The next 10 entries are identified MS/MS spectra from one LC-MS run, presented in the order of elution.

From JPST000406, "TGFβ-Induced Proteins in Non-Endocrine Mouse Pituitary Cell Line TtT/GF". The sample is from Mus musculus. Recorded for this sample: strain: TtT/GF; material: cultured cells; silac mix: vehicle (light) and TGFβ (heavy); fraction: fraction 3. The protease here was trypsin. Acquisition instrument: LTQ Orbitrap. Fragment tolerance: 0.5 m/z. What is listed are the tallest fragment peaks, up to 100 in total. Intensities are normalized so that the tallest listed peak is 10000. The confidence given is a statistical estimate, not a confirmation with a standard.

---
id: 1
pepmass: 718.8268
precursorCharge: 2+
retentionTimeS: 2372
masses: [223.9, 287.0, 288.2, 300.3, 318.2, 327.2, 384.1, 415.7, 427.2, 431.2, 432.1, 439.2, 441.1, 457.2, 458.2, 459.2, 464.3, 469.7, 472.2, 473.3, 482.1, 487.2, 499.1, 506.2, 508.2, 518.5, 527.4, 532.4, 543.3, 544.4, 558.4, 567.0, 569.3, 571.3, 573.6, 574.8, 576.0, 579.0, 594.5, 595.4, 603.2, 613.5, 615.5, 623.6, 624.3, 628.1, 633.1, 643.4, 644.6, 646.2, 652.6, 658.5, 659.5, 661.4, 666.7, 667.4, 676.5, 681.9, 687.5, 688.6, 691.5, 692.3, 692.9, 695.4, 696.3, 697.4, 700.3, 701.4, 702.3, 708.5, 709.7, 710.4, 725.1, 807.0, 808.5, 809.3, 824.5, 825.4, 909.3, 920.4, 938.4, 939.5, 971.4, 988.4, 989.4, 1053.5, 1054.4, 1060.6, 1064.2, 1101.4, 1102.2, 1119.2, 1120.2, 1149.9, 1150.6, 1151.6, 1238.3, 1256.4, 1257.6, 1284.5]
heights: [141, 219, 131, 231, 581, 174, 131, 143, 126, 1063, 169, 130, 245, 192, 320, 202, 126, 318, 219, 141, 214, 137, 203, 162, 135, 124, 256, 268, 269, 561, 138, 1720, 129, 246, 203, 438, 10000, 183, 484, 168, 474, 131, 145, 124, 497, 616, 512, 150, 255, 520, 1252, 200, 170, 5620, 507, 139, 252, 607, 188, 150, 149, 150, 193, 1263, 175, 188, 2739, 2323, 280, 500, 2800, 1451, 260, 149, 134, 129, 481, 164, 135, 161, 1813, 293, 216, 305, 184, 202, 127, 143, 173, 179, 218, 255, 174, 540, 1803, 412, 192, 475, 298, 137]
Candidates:
1. DGNPDNETYLHR(+6) (confident)
Elemental formula: C53[13C]6H87N19O23; Intensity explained: 58%; Order not fixed by the main ion series: G2-N3
Fragment matches:
ion	m/z
y2	318.2
y3	431.2
y4	594.5
y5	695.4
y6	824.5
y7	938.4
y8	1053.5
y8++	527.4
y9	1150.6
y9++	576.0
y11++	661.4
b3	287.0
b5	499.1
b11	1256.4
y9-H2O++	567.0
y11-H2O++	652.6
b5-NH3	482.1
b9-H2O	988.4
precursor-H2O++	709.7
y3 iso1	432.1
y4 iso1	595.4
y5 iso1	696.3
y7 iso1	939.5
y8 iso1	1054.4
y9 iso1	1151.6

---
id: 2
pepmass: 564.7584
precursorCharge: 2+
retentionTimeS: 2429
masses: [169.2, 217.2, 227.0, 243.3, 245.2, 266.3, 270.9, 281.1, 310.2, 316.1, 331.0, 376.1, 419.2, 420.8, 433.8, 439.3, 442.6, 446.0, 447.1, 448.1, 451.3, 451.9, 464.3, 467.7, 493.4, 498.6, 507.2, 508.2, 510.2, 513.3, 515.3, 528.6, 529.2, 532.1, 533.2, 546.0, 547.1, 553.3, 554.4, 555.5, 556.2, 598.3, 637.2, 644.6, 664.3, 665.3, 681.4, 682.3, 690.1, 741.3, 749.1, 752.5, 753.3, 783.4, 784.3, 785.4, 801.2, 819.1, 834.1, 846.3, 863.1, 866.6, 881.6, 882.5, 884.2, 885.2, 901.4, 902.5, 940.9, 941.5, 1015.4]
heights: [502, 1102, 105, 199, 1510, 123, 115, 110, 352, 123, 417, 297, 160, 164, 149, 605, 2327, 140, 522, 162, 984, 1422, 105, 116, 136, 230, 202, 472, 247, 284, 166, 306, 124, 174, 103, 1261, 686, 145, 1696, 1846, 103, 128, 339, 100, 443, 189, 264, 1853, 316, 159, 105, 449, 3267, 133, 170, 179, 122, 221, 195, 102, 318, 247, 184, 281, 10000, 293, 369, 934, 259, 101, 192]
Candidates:
1. LMMAQDEER(+6) (confident)
Elemental formula: C38[13C]6H75N13O17S2; Intensity explained: 64%; From protein: Exportin-T (Xpot, Q9CRT8); Residues: 636-644; Taxon: Mus musculus; Order not fixed by the main ion series: E8-R9
Fragment matches:
ion	m/z
y2	310.2
y3	439.3
y4	554.4
y5	682.3
y6	753.3
y7	884.2
y7++	442.6
y8++	508.2
b2	245.2
b3	376.1
b4	447.1
y5-H2O	664.3
a2	217.2
precursor-H2O++	555.5
b4 iso1	448.1
y7 iso1	885.2

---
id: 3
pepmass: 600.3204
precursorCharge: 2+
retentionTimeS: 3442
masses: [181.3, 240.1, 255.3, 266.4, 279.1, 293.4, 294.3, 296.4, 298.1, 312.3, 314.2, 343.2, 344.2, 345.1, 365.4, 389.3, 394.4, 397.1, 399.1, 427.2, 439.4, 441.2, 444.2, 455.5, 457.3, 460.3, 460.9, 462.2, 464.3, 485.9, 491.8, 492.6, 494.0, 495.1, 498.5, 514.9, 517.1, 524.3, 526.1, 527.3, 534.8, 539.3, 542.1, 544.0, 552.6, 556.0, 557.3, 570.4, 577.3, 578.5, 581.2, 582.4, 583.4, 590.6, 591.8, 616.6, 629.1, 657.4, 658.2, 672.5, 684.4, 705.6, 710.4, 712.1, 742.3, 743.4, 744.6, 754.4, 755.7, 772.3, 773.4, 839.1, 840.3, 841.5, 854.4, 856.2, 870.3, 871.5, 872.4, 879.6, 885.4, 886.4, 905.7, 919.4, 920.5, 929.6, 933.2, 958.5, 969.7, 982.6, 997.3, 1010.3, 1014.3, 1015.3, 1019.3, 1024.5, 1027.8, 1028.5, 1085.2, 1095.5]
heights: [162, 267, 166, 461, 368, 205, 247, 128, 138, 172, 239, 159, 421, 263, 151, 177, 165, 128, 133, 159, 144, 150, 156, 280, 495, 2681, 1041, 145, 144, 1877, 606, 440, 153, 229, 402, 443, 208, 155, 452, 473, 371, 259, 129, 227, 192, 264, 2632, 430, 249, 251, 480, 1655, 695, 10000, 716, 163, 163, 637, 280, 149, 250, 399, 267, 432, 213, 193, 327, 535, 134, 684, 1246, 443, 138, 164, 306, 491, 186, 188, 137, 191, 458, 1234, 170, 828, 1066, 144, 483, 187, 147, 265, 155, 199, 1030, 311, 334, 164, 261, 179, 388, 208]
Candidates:
1. ALELDSNLYR(+6) (fairly confident)
Elemental formula: C46[13C]6H84N14O18; Intensity explained: 8%; From protein: Myosin-9 (Myh9, Q8VDD5); Residues: 746-755; Taxon: Mus musculus; Order not fixed by the main ion series: A1-E3, S6-N7, Y9-R10
Fragment matches:
ion	m/z
y2	344.2
y3	457.3
y5	658.2
y6	773.4
y7	886.4
b3	314.2

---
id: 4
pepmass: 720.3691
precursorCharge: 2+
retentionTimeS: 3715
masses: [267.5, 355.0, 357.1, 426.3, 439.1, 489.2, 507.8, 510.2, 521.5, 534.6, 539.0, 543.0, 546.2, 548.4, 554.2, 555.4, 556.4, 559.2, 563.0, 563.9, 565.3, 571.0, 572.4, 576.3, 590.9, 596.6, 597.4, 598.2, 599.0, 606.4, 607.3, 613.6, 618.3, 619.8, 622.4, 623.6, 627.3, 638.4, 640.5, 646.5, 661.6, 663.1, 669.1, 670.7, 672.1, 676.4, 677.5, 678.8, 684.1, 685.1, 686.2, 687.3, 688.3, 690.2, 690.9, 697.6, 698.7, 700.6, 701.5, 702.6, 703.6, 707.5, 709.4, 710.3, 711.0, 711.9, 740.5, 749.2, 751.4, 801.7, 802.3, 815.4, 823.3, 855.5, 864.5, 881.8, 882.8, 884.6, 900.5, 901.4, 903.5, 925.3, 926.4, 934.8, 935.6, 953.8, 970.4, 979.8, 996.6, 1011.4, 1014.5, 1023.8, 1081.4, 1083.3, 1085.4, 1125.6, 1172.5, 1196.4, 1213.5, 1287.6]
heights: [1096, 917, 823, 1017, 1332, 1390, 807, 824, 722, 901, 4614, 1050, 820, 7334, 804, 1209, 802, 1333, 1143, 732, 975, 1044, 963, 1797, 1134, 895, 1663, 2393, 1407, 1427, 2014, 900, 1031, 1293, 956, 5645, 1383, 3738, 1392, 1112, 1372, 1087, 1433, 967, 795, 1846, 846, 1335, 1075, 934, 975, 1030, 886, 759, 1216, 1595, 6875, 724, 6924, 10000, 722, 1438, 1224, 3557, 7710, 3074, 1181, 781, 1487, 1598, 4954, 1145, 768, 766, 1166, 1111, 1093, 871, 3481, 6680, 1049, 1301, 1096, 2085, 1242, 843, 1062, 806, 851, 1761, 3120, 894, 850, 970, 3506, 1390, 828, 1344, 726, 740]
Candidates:
1. LLQAIVDQC(cam)MDK(+6) (confident)
Elemental formula: C54[13C]6H104N16O20S2; Intensity explained: 22%; From protein: Serine palmitoyltransferase 1 (Sptlc1, O35704); Residues: 411-422; Taxon: Mus musculus; Order not fixed by the main ion series: C9-M10
Fragment matches:
ion	m/z
y4	559.2
y5	687.3
y6	802.3
y7	901.4
y8	1014.5
y8++	507.8
y9	1085.4
y10	1213.5
y10++	607.3
b4	426.3
b6	638.4
b10	1172.5
b11	1287.6
precursor-H2O++	711.0

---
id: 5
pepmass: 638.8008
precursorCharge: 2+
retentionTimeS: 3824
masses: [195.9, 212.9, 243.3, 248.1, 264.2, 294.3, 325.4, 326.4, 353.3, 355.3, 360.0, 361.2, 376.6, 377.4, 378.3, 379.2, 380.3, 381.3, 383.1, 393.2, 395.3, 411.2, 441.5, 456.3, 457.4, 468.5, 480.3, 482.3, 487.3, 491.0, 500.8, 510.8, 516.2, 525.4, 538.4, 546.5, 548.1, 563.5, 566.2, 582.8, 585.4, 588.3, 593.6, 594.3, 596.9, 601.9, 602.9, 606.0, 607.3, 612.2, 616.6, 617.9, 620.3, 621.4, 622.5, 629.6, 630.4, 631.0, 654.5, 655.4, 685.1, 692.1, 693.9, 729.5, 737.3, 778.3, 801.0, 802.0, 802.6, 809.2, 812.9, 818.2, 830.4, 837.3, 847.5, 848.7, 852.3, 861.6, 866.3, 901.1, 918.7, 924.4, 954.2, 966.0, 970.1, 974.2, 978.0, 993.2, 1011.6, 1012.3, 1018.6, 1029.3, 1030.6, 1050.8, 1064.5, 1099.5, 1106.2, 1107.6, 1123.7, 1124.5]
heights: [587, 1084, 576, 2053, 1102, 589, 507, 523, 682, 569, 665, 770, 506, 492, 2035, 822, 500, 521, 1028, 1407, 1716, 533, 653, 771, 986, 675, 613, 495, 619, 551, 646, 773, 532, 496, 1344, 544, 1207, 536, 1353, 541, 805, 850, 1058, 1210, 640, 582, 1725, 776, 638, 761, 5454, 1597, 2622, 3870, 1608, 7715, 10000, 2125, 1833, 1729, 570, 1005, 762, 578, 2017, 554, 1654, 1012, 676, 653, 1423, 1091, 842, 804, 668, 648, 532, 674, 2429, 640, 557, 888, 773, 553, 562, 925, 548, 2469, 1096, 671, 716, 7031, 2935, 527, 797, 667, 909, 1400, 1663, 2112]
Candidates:
1. SC(cam)YEDGWLIK(+6) (confident)
Elemental formula: C51[13C]6H83N13O18S; Intensity explained: 22%; From protein: Glycine cleavage system H protein, mitochondrial (Gcsh, Q91WK5); Residues: 134-143; Taxon: Mus musculus; Order not fixed by the main ion series: S1-C2, D5-I9
Fragment matches:
ion	m/z
y6	737.3
y7	866.3
y8	1029.3
b2	248.1
b3	411.2
b9	1124.5
b3-H2O	393.2
a3	383.1
b8 or y8-H2O	1011.6
precursor-H2O++	629.6

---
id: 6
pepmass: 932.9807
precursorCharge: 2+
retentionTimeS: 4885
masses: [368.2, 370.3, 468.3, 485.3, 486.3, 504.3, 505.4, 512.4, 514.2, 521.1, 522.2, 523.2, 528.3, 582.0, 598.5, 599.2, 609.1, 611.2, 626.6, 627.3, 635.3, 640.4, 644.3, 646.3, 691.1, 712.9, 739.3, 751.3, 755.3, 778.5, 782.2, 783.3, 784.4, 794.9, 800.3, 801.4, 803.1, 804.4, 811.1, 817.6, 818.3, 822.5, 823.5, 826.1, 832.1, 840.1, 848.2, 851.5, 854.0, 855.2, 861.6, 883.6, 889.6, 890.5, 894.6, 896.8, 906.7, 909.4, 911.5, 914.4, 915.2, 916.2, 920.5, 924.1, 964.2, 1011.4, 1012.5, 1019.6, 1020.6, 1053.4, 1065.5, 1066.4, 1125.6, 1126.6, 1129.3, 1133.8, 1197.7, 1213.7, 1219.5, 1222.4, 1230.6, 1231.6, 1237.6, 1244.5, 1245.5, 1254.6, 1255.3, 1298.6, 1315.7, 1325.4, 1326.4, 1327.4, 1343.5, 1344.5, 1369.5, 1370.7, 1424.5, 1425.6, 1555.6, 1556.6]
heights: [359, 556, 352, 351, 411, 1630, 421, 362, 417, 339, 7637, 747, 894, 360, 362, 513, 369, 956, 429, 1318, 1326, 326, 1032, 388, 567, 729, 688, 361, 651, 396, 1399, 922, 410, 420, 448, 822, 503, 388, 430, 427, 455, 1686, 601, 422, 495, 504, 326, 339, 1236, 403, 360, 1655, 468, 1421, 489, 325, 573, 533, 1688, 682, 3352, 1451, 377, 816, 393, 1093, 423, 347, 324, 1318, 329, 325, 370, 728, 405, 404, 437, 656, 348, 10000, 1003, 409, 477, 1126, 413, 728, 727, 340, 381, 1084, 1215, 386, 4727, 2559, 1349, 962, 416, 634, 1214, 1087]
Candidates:
1. VPIWDQDTQFLPGSQK(+6) (confident)
Elemental formula: C79[13C]6H127N21O26; Intensity explained: 43%; From protein: WD repeat-containing protein 74 (Wdr74, Q8VCG3); Residues: 182-197; Taxon: Mus musculus; Order not fixed by the main ion series: P2-I3, T8-Q9, P12-G13, S14-K16
Fragment matches:
ion	m/z
y3	368.2
y5	522.2
y6	635.3
y7	782.2
y9	1011.4
y10	1126.6
y11	1254.6
y12	1369.5
y13	1555.6
y15++	883.6
b5	611.2
b6	739.3
b7	854.0
b10	1230.6
b11	1343.5
y5-H2O	504.3
y11-NH3	1237.6
b9-H2O	1065.5
b11-H2O	1325.4
b11-NH3	1326.4
a4	468.3
precursor-H2O++	924.1
y5-H2O iso1	505.4
y5 iso1	523.2
y7 iso1	783.3
b7 iso1	855.2
y9 iso1	1012.5
b10 iso1	1231.6
b11-NH3 iso1	1327.4
b11 iso1	1344.5
y13 iso1	1556.6

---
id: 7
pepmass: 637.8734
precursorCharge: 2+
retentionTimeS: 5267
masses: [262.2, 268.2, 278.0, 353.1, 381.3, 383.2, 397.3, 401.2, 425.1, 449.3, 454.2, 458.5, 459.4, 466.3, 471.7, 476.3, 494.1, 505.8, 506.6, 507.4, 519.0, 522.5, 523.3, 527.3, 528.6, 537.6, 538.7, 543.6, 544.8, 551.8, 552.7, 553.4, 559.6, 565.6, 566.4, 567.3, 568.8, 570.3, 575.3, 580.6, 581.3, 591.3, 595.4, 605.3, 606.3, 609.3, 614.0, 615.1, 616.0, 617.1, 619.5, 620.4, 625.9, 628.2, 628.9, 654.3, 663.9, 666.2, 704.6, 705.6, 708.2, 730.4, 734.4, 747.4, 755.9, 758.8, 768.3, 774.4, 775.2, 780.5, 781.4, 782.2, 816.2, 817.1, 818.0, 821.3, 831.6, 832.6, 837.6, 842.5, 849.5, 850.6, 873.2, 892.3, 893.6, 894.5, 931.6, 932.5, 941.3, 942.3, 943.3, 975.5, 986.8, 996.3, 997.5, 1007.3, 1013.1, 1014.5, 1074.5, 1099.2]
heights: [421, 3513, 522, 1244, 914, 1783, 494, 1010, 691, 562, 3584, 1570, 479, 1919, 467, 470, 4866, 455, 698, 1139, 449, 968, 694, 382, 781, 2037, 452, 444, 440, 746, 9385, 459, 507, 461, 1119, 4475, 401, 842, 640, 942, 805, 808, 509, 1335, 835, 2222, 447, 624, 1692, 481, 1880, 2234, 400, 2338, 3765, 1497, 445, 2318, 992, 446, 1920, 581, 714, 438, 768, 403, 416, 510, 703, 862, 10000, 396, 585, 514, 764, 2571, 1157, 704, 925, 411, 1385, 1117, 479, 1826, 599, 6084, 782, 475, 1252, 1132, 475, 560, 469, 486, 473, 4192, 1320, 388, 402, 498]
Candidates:
1. LGPLLDVLADSR(+6) (confident)
Elemental formula: C50[13C]6H97N15O18; Intensity explained: 52%; From protein: Mannosyl-oligosaccharide glucosidase (Mogs, Q80UM7); Residues: 706-717; Taxon: Mus musculus; Order not fixed by the main ion series: L1-G2, D10-R12
Fragment matches:
ion	m/z
y3	383.2
y4	454.2
y5	567.3
y6	666.2
y7	781.4
y8	894.5
y9	1007.3
y10++	552.7
b4	381.3
b5	494.1
b6	609.3
b7	708.2
b8	821.3
b5-H2O	476.3
b6-H2O	591.3
a4	353.1
a5	466.3
y2 or b3	268.2
y11++ or a6	581.3
precursor-H2O++	628.9
y7 iso1	782.2

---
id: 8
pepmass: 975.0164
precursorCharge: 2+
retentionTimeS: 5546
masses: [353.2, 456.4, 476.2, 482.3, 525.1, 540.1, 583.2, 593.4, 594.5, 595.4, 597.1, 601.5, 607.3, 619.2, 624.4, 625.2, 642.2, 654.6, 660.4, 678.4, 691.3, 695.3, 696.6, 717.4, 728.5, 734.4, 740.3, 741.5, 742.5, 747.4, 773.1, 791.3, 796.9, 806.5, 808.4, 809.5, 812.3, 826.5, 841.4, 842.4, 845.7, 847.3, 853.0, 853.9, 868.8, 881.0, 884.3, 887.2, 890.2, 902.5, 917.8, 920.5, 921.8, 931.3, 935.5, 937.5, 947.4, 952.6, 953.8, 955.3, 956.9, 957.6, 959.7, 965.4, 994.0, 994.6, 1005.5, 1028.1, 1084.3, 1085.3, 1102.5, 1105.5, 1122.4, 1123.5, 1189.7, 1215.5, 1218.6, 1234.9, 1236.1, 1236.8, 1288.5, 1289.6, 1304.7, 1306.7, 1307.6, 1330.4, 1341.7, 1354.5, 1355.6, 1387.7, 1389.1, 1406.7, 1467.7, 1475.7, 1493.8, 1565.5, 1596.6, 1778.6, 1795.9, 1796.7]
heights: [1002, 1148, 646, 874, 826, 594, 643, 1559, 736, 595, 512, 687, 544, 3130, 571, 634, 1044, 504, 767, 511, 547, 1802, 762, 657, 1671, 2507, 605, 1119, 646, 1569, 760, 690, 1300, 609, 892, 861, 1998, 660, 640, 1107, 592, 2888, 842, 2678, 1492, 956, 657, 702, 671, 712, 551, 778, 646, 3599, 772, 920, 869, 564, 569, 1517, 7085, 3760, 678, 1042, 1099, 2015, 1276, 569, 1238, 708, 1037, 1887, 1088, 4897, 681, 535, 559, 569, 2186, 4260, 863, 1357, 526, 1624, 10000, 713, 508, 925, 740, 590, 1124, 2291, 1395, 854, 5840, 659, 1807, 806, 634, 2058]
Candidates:
1. LENVSVALEFLDHESIK(+6) (confident)
Elemental formula: C81[13C]6H139N21O29; Intensity explained: 52%; From protein: Filamin-B (Flnb, Q80X90); Residues: 77-93; Taxon: Mus musculus; Order not fixed by the main ion series: L1-E2
Fragment matches:
ion	m/z
y3	353.2
y4	482.3
y5	619.2
y6	734.4
y7	847.3
y8	994.6
y9	1123.5
y10	1236.8
y11	1307.6
y12	1406.7
y13	1493.8
y13++	747.4
y14++	796.9
y15++	853.9
b6	642.2
b8	826.5
b9	955.3
b10	1102.5
b11	1215.5
b12	1330.4
b13	1467.7
b14	1596.6
b15++	842.4
b16	1796.7
y6-NH3	717.4
y9-H2O	1105.5
y10-H2O	1218.6
y11-H2O	1289.6
y13-H2O	1475.7
b5-H2O	525.1
b6-H2O	624.4
b6-NH3	625.2
b7-H2O	695.3
b8-H2O	808.4
b9-H2O	937.5
b10-H2O	1084.3
b10-H2O iso1	1085.3

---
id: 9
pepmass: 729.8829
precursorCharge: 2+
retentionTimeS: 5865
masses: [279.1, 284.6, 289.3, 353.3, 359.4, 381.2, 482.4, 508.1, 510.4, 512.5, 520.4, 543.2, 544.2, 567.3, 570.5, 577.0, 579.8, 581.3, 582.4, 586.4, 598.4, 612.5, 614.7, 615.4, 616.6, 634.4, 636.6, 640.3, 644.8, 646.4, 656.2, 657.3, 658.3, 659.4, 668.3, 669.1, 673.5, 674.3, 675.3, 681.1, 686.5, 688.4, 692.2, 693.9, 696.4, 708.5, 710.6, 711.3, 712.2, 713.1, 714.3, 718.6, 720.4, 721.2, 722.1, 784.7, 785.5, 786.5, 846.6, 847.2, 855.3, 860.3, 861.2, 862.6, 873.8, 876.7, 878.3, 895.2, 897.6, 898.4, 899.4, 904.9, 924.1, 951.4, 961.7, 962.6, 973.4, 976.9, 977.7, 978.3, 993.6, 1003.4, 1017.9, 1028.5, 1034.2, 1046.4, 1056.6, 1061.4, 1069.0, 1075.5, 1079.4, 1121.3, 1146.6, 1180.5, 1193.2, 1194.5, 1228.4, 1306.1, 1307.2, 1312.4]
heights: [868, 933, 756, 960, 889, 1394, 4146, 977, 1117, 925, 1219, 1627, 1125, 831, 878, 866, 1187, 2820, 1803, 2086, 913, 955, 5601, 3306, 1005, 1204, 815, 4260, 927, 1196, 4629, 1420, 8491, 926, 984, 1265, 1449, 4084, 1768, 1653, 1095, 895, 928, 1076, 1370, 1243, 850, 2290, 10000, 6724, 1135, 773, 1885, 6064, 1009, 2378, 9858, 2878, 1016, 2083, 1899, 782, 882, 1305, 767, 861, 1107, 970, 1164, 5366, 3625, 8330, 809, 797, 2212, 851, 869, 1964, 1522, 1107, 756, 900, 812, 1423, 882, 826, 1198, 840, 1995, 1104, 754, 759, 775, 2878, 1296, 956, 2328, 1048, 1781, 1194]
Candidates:
1. TEC(cam)GLLGFVTDLK(+6) (confident)
Elemental formula: C58[13C]6H105N15O21S; Intensity explained: 30%; From protein: Plasma membrane calcium-transporting ATPase 4 (Atp2b4, Q6Q477); Residues: 536-548; Taxon: Mus musculus; Order not fixed by the main ion series: T1-E2, C3-L5, G7-F8, D11-K13
Fragment matches:
ion	m/z
y3	381.2
y4	482.4
y5	581.3
y7	785.5
y8	898.4
y11++	614.7
b6	674.3
b8	878.3
y9-H2O	993.6
b5-H2O	543.2
b6-H2O	656.2
b8-H2O	860.3
precursor-H2O++	721.2
b6-H2O iso1	657.3
b6 iso1	675.3
y7 iso1	786.5
y8 iso1	899.4

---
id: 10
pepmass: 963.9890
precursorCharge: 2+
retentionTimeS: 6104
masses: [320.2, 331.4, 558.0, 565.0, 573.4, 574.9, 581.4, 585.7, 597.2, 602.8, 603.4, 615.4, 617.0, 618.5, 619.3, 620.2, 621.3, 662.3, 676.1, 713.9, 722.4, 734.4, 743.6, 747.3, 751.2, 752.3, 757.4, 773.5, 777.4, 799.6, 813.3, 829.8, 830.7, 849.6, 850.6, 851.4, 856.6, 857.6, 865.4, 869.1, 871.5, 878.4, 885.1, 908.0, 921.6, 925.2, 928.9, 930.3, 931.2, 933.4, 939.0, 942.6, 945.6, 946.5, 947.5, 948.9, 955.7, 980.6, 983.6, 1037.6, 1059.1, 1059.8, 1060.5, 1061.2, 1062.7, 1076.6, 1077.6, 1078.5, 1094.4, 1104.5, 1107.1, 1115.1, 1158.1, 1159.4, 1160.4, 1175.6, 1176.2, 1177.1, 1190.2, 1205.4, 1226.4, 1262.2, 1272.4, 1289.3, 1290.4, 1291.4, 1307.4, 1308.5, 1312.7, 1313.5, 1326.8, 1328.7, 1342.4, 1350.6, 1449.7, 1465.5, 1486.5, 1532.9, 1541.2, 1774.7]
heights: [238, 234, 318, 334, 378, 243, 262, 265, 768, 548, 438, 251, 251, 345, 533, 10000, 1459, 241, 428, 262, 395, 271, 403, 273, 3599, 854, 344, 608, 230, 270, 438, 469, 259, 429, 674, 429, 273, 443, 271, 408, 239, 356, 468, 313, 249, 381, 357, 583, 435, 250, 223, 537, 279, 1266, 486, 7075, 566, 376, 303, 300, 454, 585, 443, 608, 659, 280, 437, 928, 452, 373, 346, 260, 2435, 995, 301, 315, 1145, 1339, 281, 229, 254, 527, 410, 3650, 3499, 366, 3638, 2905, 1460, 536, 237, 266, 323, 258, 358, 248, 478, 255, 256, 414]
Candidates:
1. TIDWVSFVEVMPQNQK(+6) (confident)
Elemental formula: C81[13C]6H133N21O26S; Intensity explained: 38%; From protein: ATP synthase peripheral stalk subunit d, mitochondrial (Atp5pd, Q9DCX2); Residues: 10-25; Taxon: Mus musculus; Order not fixed by the main ion series: T1-V5, S6-F7, V8-E9, P12-Q15
Fragment matches:
ion	m/z
y5	620.2
y6	751.2
y9	1078.5
y11	1312.7
b9	1077.6
b10	1176.2
b11	1307.4
b15	1774.7
y6-NH3	734.4
b5-H2O	597.2
b10-NH3	1159.4
y5 iso1	621.3
y6 iso1	752.3
b10-NH3 iso1	1160.4
b11 iso1	1308.5
y11 iso1	1313.5